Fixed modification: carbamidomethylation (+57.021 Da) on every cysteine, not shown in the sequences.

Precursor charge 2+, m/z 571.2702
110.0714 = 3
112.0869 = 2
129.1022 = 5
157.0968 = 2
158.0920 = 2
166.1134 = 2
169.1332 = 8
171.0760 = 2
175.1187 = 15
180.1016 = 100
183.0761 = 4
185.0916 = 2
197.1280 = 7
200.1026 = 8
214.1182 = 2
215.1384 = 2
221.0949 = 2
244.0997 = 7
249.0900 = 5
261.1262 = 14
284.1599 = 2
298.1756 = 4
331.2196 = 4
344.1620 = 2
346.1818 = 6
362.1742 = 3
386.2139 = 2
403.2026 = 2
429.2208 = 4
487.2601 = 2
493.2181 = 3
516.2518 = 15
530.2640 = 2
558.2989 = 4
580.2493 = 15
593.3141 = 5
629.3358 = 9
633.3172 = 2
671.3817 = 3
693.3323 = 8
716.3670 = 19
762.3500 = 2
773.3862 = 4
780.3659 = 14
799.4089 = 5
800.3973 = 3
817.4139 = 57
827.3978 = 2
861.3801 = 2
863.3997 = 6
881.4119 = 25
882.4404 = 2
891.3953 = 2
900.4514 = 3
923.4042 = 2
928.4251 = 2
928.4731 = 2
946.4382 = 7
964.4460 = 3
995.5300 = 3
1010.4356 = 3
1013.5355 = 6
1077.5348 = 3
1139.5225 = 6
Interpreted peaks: 112.0869 -> R-NH3 immonium, 158.0920 -> y1-NH3, 175.1187 -> y1, 197.1280 -> b2-CH4SO, 261.1262 -> b2, 298.1756 -> b3-CH4SO, 344.1620 -> b3-H2O, 346.1818 -> y3, 362.1742 -> b3, 429.2208 -> y4-CH4SO, 493.2181 -> y4, 516.2518 -> y5-CH4SO, 580.2493 -> y5, 629.3358 -> y6-CH4SO, 693.3323 -> y6, 716.3670 -> y7-CH4SO, 762.3500 -> y7-H2O, 780.3659 -> y7, 817.4139 -> y8-CH4SO, 863.3997 -> y8-H2O, 881.4119 -> y8, 964.4460 -> y9-CH4SO, 1010.4356 -> y9-H2O
Assignment: LM(ox)TSLSM(ox)GNR, probability 0.99
Mods: oxidation on M2 and oxidation on M7
Elemental formula: C44H80N14O17S2
Precursor error: -0.8 ppm
Matched intensity: 50%
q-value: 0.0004
Measured neutral mass: 1140.526 Da
Residues whose order the peaks leave open: L1-M2, G8-N9

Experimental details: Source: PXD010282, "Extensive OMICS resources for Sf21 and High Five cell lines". The study's record names Spodoptera frugiperda and Trichoplusia ni. Sample conditions: strain: Sf21; material: cells; extract: tryptic peptides, high pH reversed-phase prefractionated; method: MaxQuant Andromeda peak list, HCD FTMS. The peptides result from digestion with trypsin. The software merged each recognised isotope cluster into one peak at charge 1.